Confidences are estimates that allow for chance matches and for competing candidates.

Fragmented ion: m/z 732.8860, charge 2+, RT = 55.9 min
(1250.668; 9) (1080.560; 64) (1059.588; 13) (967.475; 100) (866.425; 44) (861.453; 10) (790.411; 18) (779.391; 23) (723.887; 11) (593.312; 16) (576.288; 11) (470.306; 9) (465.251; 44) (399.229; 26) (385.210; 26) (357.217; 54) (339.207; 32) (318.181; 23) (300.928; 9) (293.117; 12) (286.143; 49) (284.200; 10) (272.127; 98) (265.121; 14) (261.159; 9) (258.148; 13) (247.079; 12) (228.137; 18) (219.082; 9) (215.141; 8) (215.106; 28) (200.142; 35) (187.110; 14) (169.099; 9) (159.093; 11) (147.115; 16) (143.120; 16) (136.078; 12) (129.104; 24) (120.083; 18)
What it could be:
  VN(deam)GLLTSWQFGNK - almost certain
Chemical formula: C67H101N17O20 | Theoretical neutral mass: 1463.7409 Da | Backbone bonds with an ion: 11 of 12 | Observed mass: 1463.757 Da | Order not shown by the fragments: V1-N2
Matched peaks:
imm. F 120.083
y1-H2O 129.104
y1 147.115
imm. W 159.093
a2 187.110
b2 215.106
int LT 215.141
y2 261.159
b3 272.127
int GLL 284.200
int N(deam)GL 286.143
y3 318.181
a4 357.217
b4 385.210
int N(deam)GLL 399.229
y4 465.251
y5-NH3 576.288
y5 593.312
prec-H2O^2 723.887
y6 779.391
y7 866.425
y8 967.475
y9 1080.560
y11 1250.668

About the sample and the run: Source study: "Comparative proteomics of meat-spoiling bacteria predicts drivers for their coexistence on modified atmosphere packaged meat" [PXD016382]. Conditions of this sample: material: bacterial cells; medium: meat simulation medium; time: exponential growth phase. Cleavage enzyme: trypsin. Measured on Q Exactive HF-X (HCD).